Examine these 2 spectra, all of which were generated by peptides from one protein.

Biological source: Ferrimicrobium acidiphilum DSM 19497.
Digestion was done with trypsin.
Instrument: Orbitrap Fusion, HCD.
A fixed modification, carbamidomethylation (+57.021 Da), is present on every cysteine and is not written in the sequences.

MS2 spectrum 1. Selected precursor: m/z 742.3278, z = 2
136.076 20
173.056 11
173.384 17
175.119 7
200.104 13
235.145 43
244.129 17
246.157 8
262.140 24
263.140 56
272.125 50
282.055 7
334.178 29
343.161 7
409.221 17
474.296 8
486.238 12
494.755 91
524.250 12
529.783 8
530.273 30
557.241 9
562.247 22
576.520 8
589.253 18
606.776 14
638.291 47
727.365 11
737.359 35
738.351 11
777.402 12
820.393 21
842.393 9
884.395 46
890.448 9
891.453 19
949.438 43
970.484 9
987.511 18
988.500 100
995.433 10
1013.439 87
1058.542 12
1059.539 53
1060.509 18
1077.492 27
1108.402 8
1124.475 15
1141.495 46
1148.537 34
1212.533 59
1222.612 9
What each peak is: [(175.119, "y(1)"), (246.157, "y(2)"), (409.221, "y(3)"), (524.250, "y(4)"), (638.291, "y(5)"), (737.359, "y(6)"), (884.395, "y(7)"), (1013.439, "y(8)"), (1141.495, "y(9)"), (1212.533, "y(10)"), (606.776, "y(10)²⁺"), (173.056, "b(2)"), (272.125, "b(3)"), (343.161, "b(4)"), (820.393, "y(7)-CH4SO"), (949.438, "y(8)-CH4SO"), (995.433, "y(8)-H2O"), (1077.492, "y(9)-CH4SO"), (1124.475, "y(9)-NH3"), (562.247, "y(9)-H2O²⁺"), (1148.537, "y(10)-CH4SO"), (244.129, "a(3)"), (200.104, "AQ internal"), (136.076, "imm. Y")]
ID: DGVAQEM(ox)VNDYAR (confidence 0.99)

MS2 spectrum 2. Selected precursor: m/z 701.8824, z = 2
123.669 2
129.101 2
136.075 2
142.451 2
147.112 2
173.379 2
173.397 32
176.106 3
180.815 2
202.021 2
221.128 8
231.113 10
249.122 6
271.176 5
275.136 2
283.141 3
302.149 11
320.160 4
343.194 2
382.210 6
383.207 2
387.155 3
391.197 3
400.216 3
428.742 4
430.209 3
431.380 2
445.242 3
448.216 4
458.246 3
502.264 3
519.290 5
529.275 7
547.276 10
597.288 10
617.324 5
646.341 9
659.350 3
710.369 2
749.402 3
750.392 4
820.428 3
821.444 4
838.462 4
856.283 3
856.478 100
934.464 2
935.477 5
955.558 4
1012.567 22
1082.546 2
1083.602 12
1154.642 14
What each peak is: [(147.112, "y(1)"), (547.276, "y(5)"), (646.341, "y(6)"), (428.742, "y(8)²⁺"), (955.558, "y(9)"), (1012.567, "y(10)"), (1083.602, "y(11)"), (1154.642, "y(12)"), (249.122, "b(2)"), (320.160, "b(3)"), (391.197, "b(4)"), (448.216, "b(5)"), (856.478, "b(9)"), (129.101, "y(1)-H2O"), (838.462, "y(8)-H2O"), (231.113, "b(2)-H2O"), (302.149, "b(3)-H2O"), (430.209, "b(5)-H2O"), (529.275, "b(6)-H2O"), (221.128, "a(2)"), (597.288, "PIVGDD internal")]
ID: FTAAGVPIVGDDIK (confidence 0.99)

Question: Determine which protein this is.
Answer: Inositol-3-phosphate synthase (ino1, A0A0D8FT57).

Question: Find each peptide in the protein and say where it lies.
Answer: FTAAGVPIVGDDIK (174-187), DGVAQEMVNDYAR (342-354).

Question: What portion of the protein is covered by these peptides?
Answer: The coverage comes to 27 of 357 residues, or 8%.